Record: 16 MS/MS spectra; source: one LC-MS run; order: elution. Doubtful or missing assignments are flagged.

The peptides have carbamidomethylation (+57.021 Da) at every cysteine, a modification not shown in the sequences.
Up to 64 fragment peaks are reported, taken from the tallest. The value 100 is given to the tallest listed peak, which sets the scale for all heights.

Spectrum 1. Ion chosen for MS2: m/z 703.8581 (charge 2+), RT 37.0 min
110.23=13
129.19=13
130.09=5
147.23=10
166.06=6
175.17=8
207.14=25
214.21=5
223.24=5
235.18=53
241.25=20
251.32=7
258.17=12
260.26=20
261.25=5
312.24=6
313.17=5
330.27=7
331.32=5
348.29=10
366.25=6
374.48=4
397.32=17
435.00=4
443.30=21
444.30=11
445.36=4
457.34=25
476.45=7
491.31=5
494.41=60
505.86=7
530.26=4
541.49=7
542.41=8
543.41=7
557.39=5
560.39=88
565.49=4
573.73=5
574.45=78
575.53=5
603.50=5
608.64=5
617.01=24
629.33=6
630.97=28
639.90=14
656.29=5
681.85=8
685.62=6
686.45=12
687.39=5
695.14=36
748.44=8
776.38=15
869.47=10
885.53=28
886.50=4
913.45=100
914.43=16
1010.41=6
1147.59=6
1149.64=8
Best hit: TRPCNFHPHLK [almost certain, 99%]
Monoisotopic mass: 1405.7037 Da
Explained intensity: 50%
Backbone bonds with an ion: 7 of 10
Ions assigned:
m/z 147.23: y1+ +K
m/z 260.26: y2+ +L
m/z 397.32: y3+ +H
m/z 494.41: y4+ +P
m/z 1149.64: y9+
m/z 258.17: b2+ +TR
m/z 629.33: b5+ +PCN
m/z 776.38: b6+ +F
m/z 913.45: b7+ +H
m/z 457.34: b7++
m/z 1010.41: b8+ +P
m/z 1147.59: b9+ +H
m/z 574.45: b9++
m/z 630.97: b10++ +L
m/z 129.19: y1-H2O+
m/z 241.25: b2-NH3+
m/z 695.14: precursor-H2O++
m/z 110.23: immonium H
m/z 914.43: b7+ 13C

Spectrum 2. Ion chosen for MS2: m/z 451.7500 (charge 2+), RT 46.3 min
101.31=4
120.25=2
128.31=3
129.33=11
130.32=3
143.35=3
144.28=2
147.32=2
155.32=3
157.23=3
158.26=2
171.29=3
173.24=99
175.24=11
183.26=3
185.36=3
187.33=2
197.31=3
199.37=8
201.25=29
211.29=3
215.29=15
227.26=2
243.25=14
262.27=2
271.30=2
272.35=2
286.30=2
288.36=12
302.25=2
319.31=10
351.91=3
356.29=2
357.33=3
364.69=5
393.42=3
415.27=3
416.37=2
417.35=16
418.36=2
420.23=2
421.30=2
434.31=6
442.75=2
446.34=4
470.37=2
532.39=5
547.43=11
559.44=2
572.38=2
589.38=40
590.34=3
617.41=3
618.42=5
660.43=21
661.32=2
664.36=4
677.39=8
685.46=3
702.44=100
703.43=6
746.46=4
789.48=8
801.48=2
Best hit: TVLGDELR [almost certain, 99%]
Monoisotopic mass: 901.4869 Da
Explained intensity: 62%
Backbone bonds with an ion: 6 of 7
Ions assigned:
m/z 175.24: y1+ +R
m/z 288.36: y2+ +L
m/z 417.35: y3+ +E
m/z 532.39: y4+ +D
m/z 589.38: y5+ +G
m/z 702.44: y6+ +L
m/z 201.25: b2+ +TV
m/z 157.23: y1-H2O+
m/z 271.30: y2-NH3+
m/z 572.38: y5-NH3+
m/z 685.46: y6-NH3+
m/z 183.26: b2-H2O+
m/z 173.24: a2+
m/z 286.30: a3+
m/z 418.36: y3+ 13C
m/z 590.34: y5+ 13C
m/z 703.43: y6+ 13C

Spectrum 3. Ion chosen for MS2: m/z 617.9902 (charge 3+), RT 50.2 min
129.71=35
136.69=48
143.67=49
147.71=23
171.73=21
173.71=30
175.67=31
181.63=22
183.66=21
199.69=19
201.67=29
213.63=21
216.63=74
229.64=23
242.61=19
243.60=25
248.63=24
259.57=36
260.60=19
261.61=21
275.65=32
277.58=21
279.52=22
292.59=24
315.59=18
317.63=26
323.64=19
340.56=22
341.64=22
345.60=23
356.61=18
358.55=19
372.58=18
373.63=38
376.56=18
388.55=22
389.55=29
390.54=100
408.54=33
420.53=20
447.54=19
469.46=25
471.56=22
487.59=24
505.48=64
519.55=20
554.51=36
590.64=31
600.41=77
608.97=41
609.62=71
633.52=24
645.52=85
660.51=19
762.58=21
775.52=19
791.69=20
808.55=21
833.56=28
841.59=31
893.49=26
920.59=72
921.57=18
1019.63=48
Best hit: AVYQQVINKYPGTDGAK [highly likely, 90%]
Monoisotopic mass: 1850.9527 Da
Explained intensity: 16%
Backbone bonds with an ion: 6 of 16
Ions assigned:
m/z 275.65: y3+ +GAK
m/z 390.54: y4+ +D
m/z 645.52: y7+ +PGT
m/z 323.64: y7++
m/z 808.55: y8+ +Y
m/z 841.59: y15++
m/z 590.64: b5+

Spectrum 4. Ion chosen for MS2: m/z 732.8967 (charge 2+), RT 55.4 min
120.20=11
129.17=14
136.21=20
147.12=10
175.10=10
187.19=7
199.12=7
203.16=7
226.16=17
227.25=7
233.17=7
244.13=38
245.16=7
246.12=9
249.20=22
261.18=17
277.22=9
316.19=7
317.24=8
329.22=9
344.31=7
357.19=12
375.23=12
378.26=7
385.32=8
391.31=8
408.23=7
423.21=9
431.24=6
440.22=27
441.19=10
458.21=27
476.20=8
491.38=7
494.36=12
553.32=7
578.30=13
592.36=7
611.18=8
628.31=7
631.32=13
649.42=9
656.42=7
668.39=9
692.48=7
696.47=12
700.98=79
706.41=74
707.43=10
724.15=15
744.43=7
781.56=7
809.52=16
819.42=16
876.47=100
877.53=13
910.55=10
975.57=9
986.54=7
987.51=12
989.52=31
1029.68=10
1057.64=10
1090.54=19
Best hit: LRDTPILTFM[Oxidation]NK [highly likely, 90%]
Monoisotopic mass: 1463.7806 Da
Explained intensity: 25%
Backbone bonds with an ion: 7 of 11
Ions assigned:
m/z 147.12: y1+ +K
m/z 261.18: y2+ +N
m/z 408.23: y3+ +M[Oxidation]
m/z 656.42: y5+ +TF
m/z 385.32: b3+ +LRD
m/z 696.47: b6+ +TPI
m/z 809.52: b7+ +L
m/z 910.55: b8+ +T
m/z 1057.64: b9+ +F
m/z 129.17: y1-H2O+
m/z 244.13: y2-NH3+
m/z 391.31: y3-NH3+
m/z 357.19: a3+
m/z 458.21: a4+
m/z 781.56: a7+
m/z 1029.68: a9+
m/z 724.15: precursor-H2O++
m/z 120.20: immonium F

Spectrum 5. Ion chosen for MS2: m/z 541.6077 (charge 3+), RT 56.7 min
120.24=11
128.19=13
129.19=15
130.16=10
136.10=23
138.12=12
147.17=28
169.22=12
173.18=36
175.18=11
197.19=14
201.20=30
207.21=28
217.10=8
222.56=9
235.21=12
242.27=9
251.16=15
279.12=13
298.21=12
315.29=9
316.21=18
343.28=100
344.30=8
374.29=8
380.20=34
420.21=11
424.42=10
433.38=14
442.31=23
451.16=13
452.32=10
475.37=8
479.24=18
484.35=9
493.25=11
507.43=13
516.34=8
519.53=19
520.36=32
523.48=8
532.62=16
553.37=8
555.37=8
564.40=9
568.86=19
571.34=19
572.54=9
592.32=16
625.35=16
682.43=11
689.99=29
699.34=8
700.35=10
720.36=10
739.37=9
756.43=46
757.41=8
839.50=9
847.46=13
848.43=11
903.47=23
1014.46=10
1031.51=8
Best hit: VTDYLQM[Oxidation]GQEVPVK [almost certain, 99%]
Monoisotopic mass: 1621.8022 Da
Explained intensity: 44%
Backbone bonds with an ion: 11 of 13
Ions assigned:
m/z 147.17: y1+ +K
m/z 343.28: y3+ +PV
m/z 442.31: y4+ +V
m/z 571.34: y5+ +E
m/z 699.34: y6+ +Q
m/z 756.43: y7+ +G
m/z 903.47: y8+ +M[Oxidation]
m/z 1031.51: y9+ +Q
m/z 516.34: y9++
m/z 201.20: b2+ +VT
m/z 316.21: b3+ +D
m/z 479.24: b4+ +Y
m/z 592.32: b5+ +L
m/z 720.36: b6+ +Q
m/z 553.37: y5-H2O+
m/z 682.43: y6-NH3+
m/z 298.21: b3-H2O+
m/z 173.18: a2+
m/z 136.10: immonium Y
m/z 757.41: y7+ 13C

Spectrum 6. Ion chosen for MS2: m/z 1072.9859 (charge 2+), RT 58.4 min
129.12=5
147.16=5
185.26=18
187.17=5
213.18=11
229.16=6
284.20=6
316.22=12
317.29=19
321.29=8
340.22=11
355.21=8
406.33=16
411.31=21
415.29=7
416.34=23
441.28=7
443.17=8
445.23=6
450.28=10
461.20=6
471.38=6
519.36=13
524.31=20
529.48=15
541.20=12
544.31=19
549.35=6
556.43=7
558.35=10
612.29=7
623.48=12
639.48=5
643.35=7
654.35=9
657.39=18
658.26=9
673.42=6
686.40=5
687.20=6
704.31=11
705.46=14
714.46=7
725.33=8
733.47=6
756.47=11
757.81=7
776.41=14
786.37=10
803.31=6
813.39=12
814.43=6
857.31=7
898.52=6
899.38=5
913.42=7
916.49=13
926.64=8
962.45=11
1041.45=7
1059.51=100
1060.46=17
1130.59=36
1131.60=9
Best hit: LVDDDDNEVAPGEAGELCVK [almost certain, 99%]
Monoisotopic mass: 2143.9579 Da
Explained intensity: 46%
Backbone bonds with an ion: 13 of 19
Ions assigned:
m/z 147.16: y1+ +K
m/z 406.33: y3+ +CV
m/z 519.36: y4+ +L
m/z 705.46: y6+ +GE
m/z 776.41: y7+ +A
m/z 962.45: y9+ +GE
m/z 1059.51: y10+ +P
m/z 1130.59: y11+ +A
m/z 213.18: b2+ +LV
m/z 443.17: b4+ +DD
m/z 558.35: b5+ +D
m/z 673.42: b6+ +D
m/z 916.49: b8+ +NE
m/z 129.12: y1-H2O+
m/z 229.16: y2-NH3+
m/z 1041.45: y10-H2O+
m/z 541.20: b5-NH3+
m/z 898.52: b8-H2O+
m/z 185.26: a2+
m/z 415.29: a4+
m/z 1060.46: y10+ 13C
m/z 1131.60: y11+ 13C

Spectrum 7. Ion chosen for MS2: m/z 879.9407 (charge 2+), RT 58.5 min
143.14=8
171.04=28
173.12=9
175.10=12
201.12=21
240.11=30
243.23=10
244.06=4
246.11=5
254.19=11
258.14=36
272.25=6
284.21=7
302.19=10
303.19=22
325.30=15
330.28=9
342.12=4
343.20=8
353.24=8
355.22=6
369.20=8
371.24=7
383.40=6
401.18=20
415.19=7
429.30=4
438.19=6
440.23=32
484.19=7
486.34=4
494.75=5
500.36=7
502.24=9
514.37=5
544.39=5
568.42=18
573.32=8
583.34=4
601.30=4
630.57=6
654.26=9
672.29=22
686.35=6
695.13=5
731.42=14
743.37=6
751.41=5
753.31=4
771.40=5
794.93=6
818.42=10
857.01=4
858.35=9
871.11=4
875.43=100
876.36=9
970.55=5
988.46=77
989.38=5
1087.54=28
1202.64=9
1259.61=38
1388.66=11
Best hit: VASIEGDVLGSYQHGAR [about even, 50%]; alternatively VASLEGDVLGSYQHGAR [about even, 50%]
Ions assigned (top candidate):
m/z 175.10: y1+ +R
m/z 246.11: y2+ +A
m/z 303.19: y3+ +G
m/z 440.23: y4+ +H
m/z 568.42: y5+ +Q
m/z 731.42: y6+ +Y
m/z 818.42: y7+ +S
m/z 875.43: y8+ +G
m/z 438.19: y8++
m/z 988.46: y9+ +L
m/z 494.75: y9++
m/z 1087.54: y10+ +V
m/z 544.39: y10++
m/z 1202.64: y11+ +D
m/z 1259.61: y12+ +G
m/z 1388.66: y13+ +E
m/z 751.41: y14++ +I
m/z 794.93: y15++ +S
m/z 171.04: b2+ +VA
m/z 258.14: b3+ +S
m/z 371.24: b4+ +I
m/z 500.36: b5+ +E
m/z 672.29: b7+ +GD
m/z 771.40: b8+ +V
m/z 858.35: y8-NH3+
m/z 429.30: y8-H2O++
m/z 970.55: y9-H2O+
m/z 240.11: b3-H2O+
m/z 353.24: b4-H2O+
m/z 654.26: b7-H2O+
m/z 753.31: b8-H2O+
m/z 143.14: a2+
m/z 343.20: a4+
m/z 743.37: a8+
m/z 871.11: precursor-H2O++
m/z 876.36: y8+ 13C
m/z 989.38: y9+ 13C

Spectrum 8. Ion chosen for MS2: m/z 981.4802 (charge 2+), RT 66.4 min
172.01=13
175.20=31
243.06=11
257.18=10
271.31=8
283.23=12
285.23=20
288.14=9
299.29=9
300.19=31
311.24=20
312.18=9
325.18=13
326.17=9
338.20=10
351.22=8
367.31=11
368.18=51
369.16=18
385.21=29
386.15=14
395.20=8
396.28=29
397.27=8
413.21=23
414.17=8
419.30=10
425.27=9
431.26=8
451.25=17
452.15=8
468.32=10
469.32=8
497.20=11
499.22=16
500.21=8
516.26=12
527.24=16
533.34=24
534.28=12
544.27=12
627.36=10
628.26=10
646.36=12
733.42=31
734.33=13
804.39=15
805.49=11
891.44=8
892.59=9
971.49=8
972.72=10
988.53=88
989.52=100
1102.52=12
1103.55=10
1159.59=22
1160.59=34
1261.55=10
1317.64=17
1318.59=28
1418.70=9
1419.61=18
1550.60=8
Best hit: GANGLMTGTGNPSASINMIR [almost certain, 99%]
Monoisotopic mass: 1960.9459 Da
Explained intensity: 50%
Backbone bonds with an ion: 16 of 19
Ions assigned:
m/z 175.20: y1+ +R
m/z 288.14: y2+ +I
m/z 419.30: y3+ +M
m/z 533.34: y4+ +N
m/z 646.36: y5+ +I
m/z 733.42: y6+ +S
m/z 804.39: y7+ +A
m/z 891.44: y8+ +S
m/z 988.53: y9+ +P
m/z 1102.52: y10+ +N
m/z 1159.59: y11+ +G
m/z 1317.64: y13+ +GT
m/z 1418.70: y14+ +T
m/z 243.06: b3+ +GAN
m/z 300.19: b4+ +G
m/z 413.21: b5+ +L
m/z 544.27: b6+ +M
m/z 271.31: y2-NH3+
m/z 971.49: y9-NH3+
m/z 283.23: b4-NH3+
m/z 395.20: b5-H2O+
m/z 396.28: b5-NH3+
m/z 527.24: b6-NH3+
m/z 627.36: b7-H2O+
m/z 385.21: a5+
m/z 516.26: a6+ or y4-NH3+
m/z 972.72: precursor-H2O++
m/z 397.27: b5-NH3+ 13C
m/z 414.17: b5+ 13C
m/z 734.33: y6+ 13C
m/z 1103.55: y10+ 13C

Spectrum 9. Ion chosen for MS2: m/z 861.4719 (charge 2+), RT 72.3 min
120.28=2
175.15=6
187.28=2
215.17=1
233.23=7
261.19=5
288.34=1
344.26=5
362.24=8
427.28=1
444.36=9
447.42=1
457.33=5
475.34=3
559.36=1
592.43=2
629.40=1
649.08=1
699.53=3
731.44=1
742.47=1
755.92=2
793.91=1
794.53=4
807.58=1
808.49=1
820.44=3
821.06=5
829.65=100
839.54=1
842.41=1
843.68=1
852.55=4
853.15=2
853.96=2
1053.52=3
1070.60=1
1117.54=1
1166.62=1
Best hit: FITIINNM[Oxidation]LSDIRR [highly likely, 90%]
Monoisotopic mass: 1720.9294 Da
Explained intensity: 26%
Backbone bonds with an ion: 6 of 13
Ions assigned:
m/z 175.15: y1+ +R
m/z 444.36: y3+ +IR
m/z 559.36: y4+ +D
m/z 261.19: b2+ +FI
m/z 362.24: b3+ +T
m/z 475.34: b4+ +I
m/z 344.26: b3-H2O+
m/z 457.33: b4-H2O+
m/z 233.23: a2+
m/z 852.55: precursor-H2O++

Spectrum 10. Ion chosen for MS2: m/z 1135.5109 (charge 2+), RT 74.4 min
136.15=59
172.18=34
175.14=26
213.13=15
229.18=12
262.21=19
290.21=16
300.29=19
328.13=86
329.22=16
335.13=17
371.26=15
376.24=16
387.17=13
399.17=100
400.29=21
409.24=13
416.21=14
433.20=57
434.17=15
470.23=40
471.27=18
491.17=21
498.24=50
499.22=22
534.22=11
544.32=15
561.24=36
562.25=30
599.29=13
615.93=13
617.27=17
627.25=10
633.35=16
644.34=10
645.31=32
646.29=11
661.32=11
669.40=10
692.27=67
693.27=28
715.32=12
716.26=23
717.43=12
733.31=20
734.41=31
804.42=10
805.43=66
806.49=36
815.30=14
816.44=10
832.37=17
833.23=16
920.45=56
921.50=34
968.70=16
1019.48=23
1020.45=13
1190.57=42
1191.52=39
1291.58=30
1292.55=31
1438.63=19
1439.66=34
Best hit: GNYPDDAVFTGNVDIMQGNSR [almost certain, 99%]
Monoisotopic mass: 2269.0070 Da
Explained intensity: 58%
Backbone bonds with an ion: 15 of 20
Ions assigned:
m/z 175.14: y1+ +R
m/z 262.21: y2+ +S
m/z 376.24: y3+ +N
m/z 433.20: y4+ +G
m/z 561.24: y5+ +Q
m/z 692.27: y6+ +M
m/z 805.43: y7+ +I
m/z 920.45: y8+ +D
m/z 1019.48: y9+ +V
m/z 1190.57: y11+ +GN
m/z 1291.58: y12+ +T
m/z 1438.63: y13+ +F
m/z 968.70: y18++
m/z 172.18: b2+ +GN
m/z 335.13: b3+ +Y
m/z 733.31: b7+
m/z 832.37: b8+ +V
m/z 416.21: y4-NH3+
m/z 544.32: y5-NH3+
m/z 644.34: b6-H2O+
m/z 645.31: b6-NH3+
m/z 715.32: b7-H2O+
m/z 716.26: b7-NH3+
m/z 815.30: b8-NH3+
m/z 804.42: a8+
m/z 136.15: immonium Y
m/z 434.17: y4+ 13C
m/z 646.29: b6-NH3+ 13C
m/z 693.27: y6+ 13C
m/z 717.43: b7-NH3+ 13C
m/z 806.49: y7+ 13C
m/z 921.50: y8+ 13C
m/z 1020.45: y9+ 13C
m/z 1191.52: y11+ 13C
m/z 1292.55: y12+ 13C

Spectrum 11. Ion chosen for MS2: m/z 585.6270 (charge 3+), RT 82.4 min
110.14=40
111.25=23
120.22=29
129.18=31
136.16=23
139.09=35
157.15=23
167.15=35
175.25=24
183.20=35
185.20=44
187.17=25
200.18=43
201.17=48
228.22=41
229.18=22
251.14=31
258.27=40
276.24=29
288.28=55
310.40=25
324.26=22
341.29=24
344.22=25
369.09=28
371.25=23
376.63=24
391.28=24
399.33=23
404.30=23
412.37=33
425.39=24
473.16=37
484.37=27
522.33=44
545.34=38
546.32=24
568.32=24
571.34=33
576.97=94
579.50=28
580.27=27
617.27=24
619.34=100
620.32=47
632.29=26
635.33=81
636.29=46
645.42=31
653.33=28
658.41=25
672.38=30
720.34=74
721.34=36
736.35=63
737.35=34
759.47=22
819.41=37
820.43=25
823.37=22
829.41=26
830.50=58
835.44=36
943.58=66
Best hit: M[Oxidation]FTGSIVALVTPMDEK [more likely than not, 80%]; alternatively M[Oxidation]FTGSIVAIVTPMDEK [less likely, 20%]
Ions assigned (top candidate):
m/z 276.24: y2+ +EK
m/z 391.28: y3+ +D
m/z 522.33: y4+ +M
m/z 619.34: y5+ +P
m/z 310.40: y5++
m/z 720.34: y6+ +T
m/z 819.41: y7+ +V
m/z 653.33: b6+
m/z 823.37: b8+ +VA
m/z 412.37: b8++
m/z 617.27: b12++
m/z 129.18: y1-H2O+
m/z 120.22: immonium F
m/z 620.32: y5+ 13C
m/z 721.34: y6+ 13C
m/z 820.43: y7+ 13C

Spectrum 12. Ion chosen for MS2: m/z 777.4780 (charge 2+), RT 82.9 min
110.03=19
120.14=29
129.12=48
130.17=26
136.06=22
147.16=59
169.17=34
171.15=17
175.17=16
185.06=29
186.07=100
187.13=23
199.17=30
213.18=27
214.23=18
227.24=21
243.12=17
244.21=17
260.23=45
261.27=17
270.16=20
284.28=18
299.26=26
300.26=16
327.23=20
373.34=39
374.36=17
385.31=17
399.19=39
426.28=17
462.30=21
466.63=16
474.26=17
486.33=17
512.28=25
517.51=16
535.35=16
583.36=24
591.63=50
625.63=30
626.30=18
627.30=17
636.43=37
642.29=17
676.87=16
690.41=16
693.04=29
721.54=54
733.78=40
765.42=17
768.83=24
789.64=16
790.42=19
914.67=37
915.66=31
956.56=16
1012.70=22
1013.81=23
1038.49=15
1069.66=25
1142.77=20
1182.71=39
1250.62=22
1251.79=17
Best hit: LGLEEGKEVLILLK [almost certain, 99%]
Monoisotopic mass: 1552.9440 Da
Explained intensity: 22%
Backbone bonds with an ion: 7 of 13
Ions assigned:
m/z 147.16: y1+ +K
m/z 260.23: y2+ +L
m/z 373.34: y3+ +L
m/z 486.33: y4+ +I
m/z 1012.70: y9+
m/z 171.15: b2+ +LG
m/z 284.28: b3+ +L
m/z 591.63: b11++
m/z 129.12: y1-H2O+
m/z 243.12: y2-NH3+
m/z 385.31: a4+
m/z 768.83: precursor-H2O++

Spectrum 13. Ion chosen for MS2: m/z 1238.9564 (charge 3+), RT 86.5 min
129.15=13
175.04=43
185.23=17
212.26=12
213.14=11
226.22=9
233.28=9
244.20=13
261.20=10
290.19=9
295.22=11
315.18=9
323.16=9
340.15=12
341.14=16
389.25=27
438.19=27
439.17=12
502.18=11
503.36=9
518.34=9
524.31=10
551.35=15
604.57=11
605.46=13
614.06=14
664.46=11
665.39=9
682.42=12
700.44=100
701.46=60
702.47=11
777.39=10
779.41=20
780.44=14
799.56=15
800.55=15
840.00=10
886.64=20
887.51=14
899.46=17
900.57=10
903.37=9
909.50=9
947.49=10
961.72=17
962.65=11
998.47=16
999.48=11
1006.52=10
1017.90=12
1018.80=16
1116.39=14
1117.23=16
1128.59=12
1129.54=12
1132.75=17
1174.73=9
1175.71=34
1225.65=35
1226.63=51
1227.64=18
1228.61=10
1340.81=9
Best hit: GVSFEIEHVEKDNPPQDLIDLNPNQSVPTLVDR [almost certain, 99%]
Monoisotopic mass: 3713.8537 Da
Explained intensity: 47%
Backbone bonds with an ion: 15 of 32
Ions assigned:
m/z 175.04: y1+ +R
m/z 290.19: y2+ +D
m/z 389.25: y3+ +V
m/z 700.44: y6+ +PTL
m/z 799.56: y7+ +V
m/z 886.64: y8+ +S
m/z 1128.59: y10+ +NQ
m/z 1225.65: y11+ +P
m/z 1116.39: y20++
m/z 244.20: b3+ +GVS
m/z 899.46: b8+
m/z 998.47: b9+ +V
m/z 840.00: b15++
m/z 961.72: b17++ +QD
m/z 1017.90: b18++ +L
m/z 682.42: y6-H2O+
m/z 226.22: b3-H2O+
m/z 129.15: a2+
m/z 502.18: b5-H2O+ or y4+
m/z 701.46: y6+ 13C
m/z 887.51: y8+ 13C
m/z 900.57: b8+ 13C
m/z 999.48: b9+ 13C

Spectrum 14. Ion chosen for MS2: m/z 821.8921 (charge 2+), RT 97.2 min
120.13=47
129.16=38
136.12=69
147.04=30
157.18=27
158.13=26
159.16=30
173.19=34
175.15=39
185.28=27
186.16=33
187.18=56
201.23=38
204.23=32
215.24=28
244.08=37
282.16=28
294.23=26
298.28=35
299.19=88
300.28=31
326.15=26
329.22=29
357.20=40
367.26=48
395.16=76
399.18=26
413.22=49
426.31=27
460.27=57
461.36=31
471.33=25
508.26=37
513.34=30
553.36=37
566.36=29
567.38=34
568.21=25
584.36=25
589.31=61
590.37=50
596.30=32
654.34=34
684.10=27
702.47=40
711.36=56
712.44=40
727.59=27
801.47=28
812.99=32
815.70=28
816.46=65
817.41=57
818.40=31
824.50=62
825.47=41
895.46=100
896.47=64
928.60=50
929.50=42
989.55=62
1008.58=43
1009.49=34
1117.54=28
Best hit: [Gln->pyro-Glu]-QDVSLQSTFTWYGK [almost certain, 99%]
Monoisotopic mass: 1641.7675 Da
Explained intensity: 30%
Backbone bonds with an ion: 9 of 13
Ions assigned:
m/z 147.04: y1+ +K
m/z 204.23: y2+ +G
m/z 367.26: y3+ +Y
m/z 553.36: y4+ +W
m/z 801.47: y6+ +FT
m/z 989.55: y8+ +ST
m/z 1117.54: y9+ +Q
m/z 326.15: b3+ +[Gln->pyro-Glu]-QDV
m/z 413.22: b4+ +S
m/z 129.16: y1-H2O+
m/z 186.16: y2-H2O+
m/z 395.16: b4-H2O+
m/z 508.26: b5-H2O+
m/z 298.28: a3+
m/z 654.34: y5+ or b6+
m/z 812.99: precursor-H2O++
m/z 120.13: immonium F
m/z 136.12: immonium Y
m/z 159.16: immonium W

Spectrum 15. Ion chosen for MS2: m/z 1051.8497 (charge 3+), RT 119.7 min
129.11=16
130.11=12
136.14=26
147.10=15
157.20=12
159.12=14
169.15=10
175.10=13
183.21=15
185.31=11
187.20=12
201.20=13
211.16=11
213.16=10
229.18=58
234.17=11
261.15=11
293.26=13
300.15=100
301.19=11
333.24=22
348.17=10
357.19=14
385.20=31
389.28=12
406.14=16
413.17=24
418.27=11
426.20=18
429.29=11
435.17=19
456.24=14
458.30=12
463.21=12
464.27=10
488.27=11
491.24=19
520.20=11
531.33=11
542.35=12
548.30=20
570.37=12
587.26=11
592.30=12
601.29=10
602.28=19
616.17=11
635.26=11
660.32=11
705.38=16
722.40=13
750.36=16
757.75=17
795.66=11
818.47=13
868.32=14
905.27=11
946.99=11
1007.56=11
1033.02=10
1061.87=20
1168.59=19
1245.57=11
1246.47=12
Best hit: LDALYELNVMEQVYNLGHSTIMQSAWK [highly likely, 90%]
Monoisotopic mass: 3152.5311 Da
Explained intensity: 45%
Backbone bonds with an ion: 10 of 26
Ions assigned:
m/z 147.10: y1+ +K
m/z 333.24: y2+ +W
m/z 491.24: y4+ +SA
m/z 750.36: y6+ +MQ
m/z 1245.57: y11+
m/z 1168.59: y20++
m/z 229.18: b2+ +LD
m/z 300.15: b3+ +A
m/z 413.17: b4+ +L
m/z 705.38: b6+ +YE
m/z 129.11: y1-H2O+
m/z 601.29: y5-H2O+
m/z 602.28: y5-NH3+
m/z 201.20: a2+
m/z 385.20: a4+
m/z 548.30: a5+
m/z 818.47: b7+ or y14++
m/z 136.14: immonium Y
m/z 159.12: immonium W

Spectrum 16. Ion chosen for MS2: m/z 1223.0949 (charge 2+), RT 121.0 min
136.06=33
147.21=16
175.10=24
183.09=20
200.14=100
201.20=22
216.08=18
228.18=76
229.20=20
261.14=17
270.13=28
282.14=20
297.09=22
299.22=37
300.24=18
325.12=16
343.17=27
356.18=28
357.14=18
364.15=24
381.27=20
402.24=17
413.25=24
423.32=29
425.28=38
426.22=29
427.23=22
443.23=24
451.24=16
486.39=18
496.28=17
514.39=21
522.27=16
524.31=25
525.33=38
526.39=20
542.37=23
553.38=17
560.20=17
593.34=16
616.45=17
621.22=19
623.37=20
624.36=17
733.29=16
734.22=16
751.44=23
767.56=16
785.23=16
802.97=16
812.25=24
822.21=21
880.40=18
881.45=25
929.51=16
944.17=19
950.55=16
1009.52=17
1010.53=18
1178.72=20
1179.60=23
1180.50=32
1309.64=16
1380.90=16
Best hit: NIAGSVYDFVAEGIEEQAEYLK [almost certain, 99%]
Monoisotopic mass: 2444.1747 Da
Explained intensity: 42%
Backbone bonds with an ion: 12 of 21
Ions assigned:
m/z 147.21: y1+ +K
m/z 423.32: y3+ +YL
m/z 623.37: y5+ +AE
m/z 751.44: y6+ +Q
m/z 880.40: y7+ +E
m/z 1009.52: y8+ +E
m/z 1179.60: y10+ +GI
m/z 228.18: b2+ +NI
m/z 299.22: b3+ +A
m/z 356.18: b4+ +G
m/z 443.23: b5+ +S
m/z 542.37: b6+ +V
m/z 282.14: b3-NH3+
m/z 425.28: b5-H2O+
m/z 524.31: b6-H2O+
m/z 525.33: b6-NH3+
m/z 950.55: b9-NH3+
m/z 200.14: a2+
m/z 514.39: a6+
m/z 136.06: immonium Y

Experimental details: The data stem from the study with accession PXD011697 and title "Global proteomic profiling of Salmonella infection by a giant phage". Conditions of this sample: organism: Salmonella enterica serovar Typhimurium; material: cells; medium: M9CA medium with glucose. Proteins were subjected to digestion with trypsin. The measurements were made on Orbitrap Fusion Lumos. Fragments were measured at unit resolution, so match them within 0.5 m/z.